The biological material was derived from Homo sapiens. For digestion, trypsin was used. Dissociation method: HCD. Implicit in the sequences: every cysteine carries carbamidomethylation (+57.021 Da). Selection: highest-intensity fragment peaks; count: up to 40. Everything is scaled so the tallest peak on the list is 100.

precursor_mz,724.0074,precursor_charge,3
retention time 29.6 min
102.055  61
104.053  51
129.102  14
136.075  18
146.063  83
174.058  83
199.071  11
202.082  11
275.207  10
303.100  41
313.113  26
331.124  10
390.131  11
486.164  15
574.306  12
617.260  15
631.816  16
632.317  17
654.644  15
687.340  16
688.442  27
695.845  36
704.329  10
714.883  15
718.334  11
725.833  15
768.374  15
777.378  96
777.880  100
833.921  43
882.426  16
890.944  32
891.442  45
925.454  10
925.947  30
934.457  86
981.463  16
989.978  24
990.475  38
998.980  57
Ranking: {"[+42.0106]-MESNLYQDQSEDKREKK": "99%"}
Mods: acetylation on the N-terminus
Formula: C89H144N26O35S
Explained intensity: 93%
Bonds covered: 10 of 16
Neutral mass: 2169.000 Da
Stretches of unproven order: Q9-D12, K13-E15
Peak annotations: 275.207 = y2, 688.442 = y5, 574.306 = y9(2+), 631.816 = y10(2+), 695.845 = y11(2+), 777.378 = y12(2+), 833.921 = y13(2+), 890.944 = y14(2+), 934.457 = y15(2+), 998.980 = y16(2+), 174.058 = b1, 303.100 = b2, 390.131 = b3, 617.260 = b5, 129.102 = y1-H2O, 687.340 = y11-NH3(2+), 768.374 = y12-H2O(2+), 882.426 = y14-NH3(2+), 925.454 = y15-H2O(2+), 925.947 = y15-NH3(2+), 989.978 = y16-H2O(2+), 990.475 = y16-NH3(2+), 486.164 = b4-H2O, 146.063 = a1, 718.334 = prec-NH3(3+), 202.082 = SN internal, 313.113 = ESN-H2O internal, 331.124 = ESN internal, 102.055 = imm. E, 104.053 = imm. M, 136.075 = imm. Y, 632.317 = y10(2+) 13C, 777.880 = y12(2+) 13C, 891.442 = y14(2+) 13C